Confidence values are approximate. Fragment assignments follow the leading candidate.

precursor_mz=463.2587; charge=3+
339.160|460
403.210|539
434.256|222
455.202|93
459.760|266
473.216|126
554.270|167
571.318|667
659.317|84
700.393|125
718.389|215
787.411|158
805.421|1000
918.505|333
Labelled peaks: 434.256 = y4, 571.318 = y5, 718.389 = y6, 805.421 = y7, 403.210 = y7++, 918.505 = y8, 459.760 = y8++, 787.411 = y7-H2O, 339.160 = b3-H2O, 473.216 = internal SFHT
Likeliest peptide: EVQLISFHTVSK, 90%
Chemical formula: C63H102N16O19 | Mass error: +2.6 ppm | Bonds covered: 5 of 11

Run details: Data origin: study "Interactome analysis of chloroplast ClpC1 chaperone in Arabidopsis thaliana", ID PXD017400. The sample is from Arabidopsis thaliana. The sample: material: rosette leaf, StrepTactin affinity eluate. The protein sample was treated with trypsin for digestion. MS used: Q Exactive.